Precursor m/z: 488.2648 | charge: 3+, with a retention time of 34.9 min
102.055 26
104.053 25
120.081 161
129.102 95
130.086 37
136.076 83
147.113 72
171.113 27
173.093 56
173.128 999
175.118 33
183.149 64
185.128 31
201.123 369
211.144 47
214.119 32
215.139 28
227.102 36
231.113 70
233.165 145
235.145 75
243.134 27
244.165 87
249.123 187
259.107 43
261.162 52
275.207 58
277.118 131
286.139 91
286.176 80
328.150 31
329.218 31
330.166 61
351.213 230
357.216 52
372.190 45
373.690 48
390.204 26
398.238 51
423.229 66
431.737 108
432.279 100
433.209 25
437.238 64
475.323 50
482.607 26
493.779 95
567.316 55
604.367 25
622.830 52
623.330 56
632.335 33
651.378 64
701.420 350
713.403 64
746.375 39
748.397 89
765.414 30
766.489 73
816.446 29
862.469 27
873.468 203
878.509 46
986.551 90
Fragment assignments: 102.06 = imm. E, 120.08 = imm. F, 129.10 = y1-H2O, 130.09 = y1-NH3, 147.11 = y1, 171.11 = LG internal, 173.13 = a2, 201.12 = b2, 215.14 = LE-CO internal, 227.10 = PE internal, 233.17 = FL-CO internal, 243.13 = LE internal, 249.12 = EF-CO internal, 259.11 = EF-H2O internal, 261.16 = FL internal, 275.21 = y2, 277.12 = EF internal, 286.14 = LGD internal, 328.15 = PET internal, 329.22 = TVK internal, 330.17 = b3, 351.21 = y6²⁺, 372.19 = LEF-H2O internal, 390.20 = LEF internal, 433.21 = FLGD internal, 437.24 = y8²⁺, 475.32 = y4, 493.78 = y9²⁺, 567.32 = y10²⁺, 604.37 = y5, 622.83 = y11-H2O²⁺, 623.33 = y11-H2O²⁺ M+1, 701.42 = y6, 816.45 = y7, 873.47 = y8, 986.55 = y9
Top hit: SLEFLGDPETVKK
Probability correct: 99%
PTMs: none
Elemental formula: C66H107N15O22
Share of listed intensity explained: 72%
Backbone bonds with an ion: 10 of 12
From protein: Phosphoglycerate mutase (PSYICH_LOCUS4495, A0A9P0CMQ4)
Position in protein: 263-275
Observed mass: 1461.773 Da

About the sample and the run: The sample was sourced from Psylliodes chrysocephalus. The sample: material: whole body, adult females (pool of 4). Protease used: trypsin. Instrument: Q Exactive; fragmentation: HCD.